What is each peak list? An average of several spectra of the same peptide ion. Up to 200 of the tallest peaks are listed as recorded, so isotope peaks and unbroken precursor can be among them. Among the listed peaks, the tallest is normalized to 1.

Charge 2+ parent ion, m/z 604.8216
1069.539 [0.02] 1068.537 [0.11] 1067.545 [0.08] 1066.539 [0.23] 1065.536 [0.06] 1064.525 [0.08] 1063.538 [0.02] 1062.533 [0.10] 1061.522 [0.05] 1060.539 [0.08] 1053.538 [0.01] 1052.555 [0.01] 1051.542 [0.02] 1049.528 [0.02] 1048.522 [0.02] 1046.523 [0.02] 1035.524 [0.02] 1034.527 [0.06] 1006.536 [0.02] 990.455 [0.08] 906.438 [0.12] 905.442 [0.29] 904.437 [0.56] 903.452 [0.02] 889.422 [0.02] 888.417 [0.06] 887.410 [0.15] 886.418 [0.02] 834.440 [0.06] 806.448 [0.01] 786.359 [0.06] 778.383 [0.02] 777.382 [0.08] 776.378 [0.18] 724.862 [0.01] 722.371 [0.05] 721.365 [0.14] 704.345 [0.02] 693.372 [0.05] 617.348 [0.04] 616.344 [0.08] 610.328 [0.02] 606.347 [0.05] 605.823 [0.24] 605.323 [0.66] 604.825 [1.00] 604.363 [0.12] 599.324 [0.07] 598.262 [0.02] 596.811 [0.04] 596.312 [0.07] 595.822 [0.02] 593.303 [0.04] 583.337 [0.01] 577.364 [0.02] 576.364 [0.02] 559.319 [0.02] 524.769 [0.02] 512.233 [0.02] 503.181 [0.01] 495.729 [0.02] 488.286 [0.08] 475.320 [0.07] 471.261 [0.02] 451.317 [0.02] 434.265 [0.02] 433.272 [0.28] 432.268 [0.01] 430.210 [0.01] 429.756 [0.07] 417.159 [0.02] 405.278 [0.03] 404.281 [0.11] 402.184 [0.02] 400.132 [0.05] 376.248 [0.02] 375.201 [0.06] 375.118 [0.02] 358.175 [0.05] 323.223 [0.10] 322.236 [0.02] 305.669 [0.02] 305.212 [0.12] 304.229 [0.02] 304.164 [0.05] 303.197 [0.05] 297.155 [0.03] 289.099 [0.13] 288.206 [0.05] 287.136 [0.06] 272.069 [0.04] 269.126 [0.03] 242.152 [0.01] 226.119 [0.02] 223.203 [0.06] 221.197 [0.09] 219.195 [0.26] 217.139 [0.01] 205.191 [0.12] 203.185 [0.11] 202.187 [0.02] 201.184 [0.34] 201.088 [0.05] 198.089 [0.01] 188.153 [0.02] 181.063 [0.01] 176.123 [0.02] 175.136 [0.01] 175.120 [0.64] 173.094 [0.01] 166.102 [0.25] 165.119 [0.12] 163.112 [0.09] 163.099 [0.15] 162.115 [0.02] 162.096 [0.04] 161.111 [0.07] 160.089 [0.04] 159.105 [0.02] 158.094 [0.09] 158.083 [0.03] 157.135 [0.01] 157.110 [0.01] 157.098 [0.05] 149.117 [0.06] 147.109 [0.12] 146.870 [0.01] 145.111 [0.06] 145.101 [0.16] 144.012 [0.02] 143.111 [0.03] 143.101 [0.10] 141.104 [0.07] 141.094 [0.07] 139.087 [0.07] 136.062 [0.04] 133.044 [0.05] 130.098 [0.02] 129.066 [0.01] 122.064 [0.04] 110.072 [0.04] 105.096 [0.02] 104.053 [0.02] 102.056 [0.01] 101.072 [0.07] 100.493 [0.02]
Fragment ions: 175.120 y1 +R, 304.164 y2 +E, 375.201 y3 +A, 488.286 y4 +L, 616.344 y5 +Q, 776.378 y6 +C[Carbamidomethyl], 433.272 b1 +[iTRAQ8plex]-Q, 593.303 b2 +C[Carbamidomethyl], 721.365 b3 +Q, 1034.527 b6 +LAE, 157.110 y1-H2O, 158.094 y1-NH3, 287.136 y2-NH3, 358.175 y3-NH3, 471.261 y4-NH3, 599.324 y5-NH3, 704.345 b3-NH3, 405.278 a1, 693.372 a3, 1006.536 a6, 595.822 precursor-H2O++, 596.312 precursor-NH3++, 604.825 precursor++, 402.184 int. C[Carbamidomethyl]QL, 101.072 Q immonium, 102.056 E immonium, 133.044 C(cam) immonium, 305.212 intact tag, 176.123 y1 M+1, 596.811 precursor-NH3++ M+1, 605.323 precursor++ M+1, 605.823 precursor++ M+2, 617.348 y5 M+1, 722.371 b3 M+1, 777.382 y6 M+1, 778.383 y6 M+2, 1035.524 b6 M+1
Interpretation: [iTRAQ8plex]-QC[Carbamidomethyl]QLAER, probability 99%
Elemental formula: C42[13C]7H85N16[15N]O16S | Calculated monoisotopic mass: 1207.6286 Da | Species: Escherichia coli | Order not fixed by the main ion series: none

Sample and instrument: The origin of the sample is Escherichia coli. Fragmentation by HCD.